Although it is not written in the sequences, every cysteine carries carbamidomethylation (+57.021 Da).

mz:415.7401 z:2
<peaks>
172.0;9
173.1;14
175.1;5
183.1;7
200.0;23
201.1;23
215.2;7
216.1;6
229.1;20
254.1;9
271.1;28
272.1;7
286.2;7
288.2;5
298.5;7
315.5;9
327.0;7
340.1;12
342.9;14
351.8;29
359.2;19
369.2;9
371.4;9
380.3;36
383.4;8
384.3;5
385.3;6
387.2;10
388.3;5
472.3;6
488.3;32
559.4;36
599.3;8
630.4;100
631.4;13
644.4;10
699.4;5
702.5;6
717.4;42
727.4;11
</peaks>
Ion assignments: 175.1 is y1 +R, 288.2 is y2 +L, 359.2 is y3 +A, 488.3 is y4 +E, 559.4 is y5 +A, 630.4 is y6 +A, 717.4 is y7 +S, 472.3 is b5, 699.4 is y7-H2O, 183.1 is b2-H2O, 254.1 is b3-H2O, 173.1 is a2, 631.4 is y6 M+1
Sequences that fit:
- ISAAEALR (99%)
Mods: none | Chemical formula: C35H63N11O12 | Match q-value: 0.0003 | From protein: Mitogen-activated protein kinase KSS1 (KSS1, P14681) | Organism: Saccharomyces cerevisiae | Order taken from the database: none

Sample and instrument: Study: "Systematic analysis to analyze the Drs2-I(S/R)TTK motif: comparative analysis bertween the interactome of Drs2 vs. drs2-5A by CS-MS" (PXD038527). The origin of the sample is Saccharomyces cerevisiae. Cryogenic lysis, DSSO crosslinking, GFP-Trap pull-down with stringent urea washes, on-bead reduction, alkylation and trypsin digestion, desalting; nanoLC C18 reversed-phase on LTQ-Orbitrap Velos Pro, positive mode, DDA top-20 CID. Conditions of this sample: material: cells; treatment: DSSO crosslinking 2.5 mM; extract: GFP-Trap pull-down. Enzyme used for proteolysis: trypsin. Instrument: LTQ Orbitrap Velos, CID. Fragment masses are of low resolution, good to about 0.5 m/z.